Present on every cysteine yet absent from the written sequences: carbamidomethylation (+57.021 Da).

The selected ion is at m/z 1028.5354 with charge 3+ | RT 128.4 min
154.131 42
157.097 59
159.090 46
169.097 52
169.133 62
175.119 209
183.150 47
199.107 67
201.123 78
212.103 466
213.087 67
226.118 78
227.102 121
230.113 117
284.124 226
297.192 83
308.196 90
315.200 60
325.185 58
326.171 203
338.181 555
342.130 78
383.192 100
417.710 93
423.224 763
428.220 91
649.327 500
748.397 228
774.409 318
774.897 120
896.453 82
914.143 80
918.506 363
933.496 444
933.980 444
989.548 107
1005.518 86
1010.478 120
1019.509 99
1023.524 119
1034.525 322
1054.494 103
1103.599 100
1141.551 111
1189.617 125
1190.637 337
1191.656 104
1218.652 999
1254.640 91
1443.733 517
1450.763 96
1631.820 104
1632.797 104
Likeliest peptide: SLPERPAPADIAPPLDPEDLAGLVPVDYR
Reliability: 90%
Mods: none
Formula: C139H219N35O44
Calculated mass: 3082.5975 Da
Precursor mass error: -4.3 ppm
Bond coverage: 11 of 28
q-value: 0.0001
Peak annotations:
- b12, 1218.652
- int. PPLD, 423.224
- y2, 338.181
- y13, 1443.733
- y5, 649.327
- y17^2, 933.496
- b18^2, 933.980
- y8, 918.506
- b10, 1034.525
- y6, 748.397
- int. PAD, 284.124
- y1, 175.119
- int. PLD, 326.171
- int. PE, 227.102
- y9, 989.548
- int. PPL, 308.196
- b2, 201.123
- int. DPE, 342.130
- int. DP, 213.087
- int. PE-28, 199.107
- int. PA, 169.097

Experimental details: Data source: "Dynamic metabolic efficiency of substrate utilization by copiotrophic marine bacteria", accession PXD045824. The study's record names Alteromonas macleodii and Ruegeria pomeroyi DSS-3. Experimental condition: strain: DSS-3; material: cells; medium: acetate. Proteins were cut into peptides with trypsin. The mass spectrometer used for acquisition was Orbitrap Fusion.